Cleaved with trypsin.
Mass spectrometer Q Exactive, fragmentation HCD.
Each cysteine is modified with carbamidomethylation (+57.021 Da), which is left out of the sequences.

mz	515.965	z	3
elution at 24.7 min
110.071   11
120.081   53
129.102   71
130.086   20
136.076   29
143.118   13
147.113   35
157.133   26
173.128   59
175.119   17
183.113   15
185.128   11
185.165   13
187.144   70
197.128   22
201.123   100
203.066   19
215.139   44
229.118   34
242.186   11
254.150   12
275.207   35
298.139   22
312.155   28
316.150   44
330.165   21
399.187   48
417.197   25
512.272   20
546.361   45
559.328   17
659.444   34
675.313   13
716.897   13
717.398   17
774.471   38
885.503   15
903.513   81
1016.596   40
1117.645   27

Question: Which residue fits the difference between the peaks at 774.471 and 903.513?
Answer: Gap 129.042: glutamate (E), residue mass 129.043.

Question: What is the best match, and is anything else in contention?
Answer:
1. LSDLTIEDLGTIKK - high

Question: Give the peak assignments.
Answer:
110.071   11 ?
120.081   53 ?
129.102   71 y1-H2O
130.086   20 y1-NH3
136.076   29 ?
143.118   13 ?
147.113   35 y1
157.133   26 ?
173.128   59 a2
175.119   17 ?
183.113   15 b2-H2O
185.128   11 ?
185.165   13 ?
187.144   70 int(LT-CO)
197.128   22 int(LT-H2O)
201.123   100 b2
203.066   19 int(SD)
215.139   44 int(LT)
229.118   34 int(DL)
242.186   11 int(IK)
254.150   12 ?
275.207   35 y2
298.139   22 b3-H2O
312.155   28 int(DLT-H2O)
316.150   44 b3
330.165   21 int(DLT)
399.187   48 ?
417.197   25 int(SDLT)
512.272   20 b5-H2O
546.361   45 y5
559.328   17 y10^2+
659.444   34 y6
675.313   13 ?
716.897   13 y13^2+
717.398   17 y13^2+ isotope
774.471   38 y7
885.503   15 y8-H2O
903.513   81 y8
1016.596   40 y9
1117.645   27 y10

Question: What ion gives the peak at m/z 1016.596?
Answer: The signal at m/z 1016.596 corresponds to y9, namely the last 9 residues (IEDLGTIKK), charge 1+.

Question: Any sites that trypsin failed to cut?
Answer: 1 missed, following K13.

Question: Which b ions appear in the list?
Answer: b2 and b3.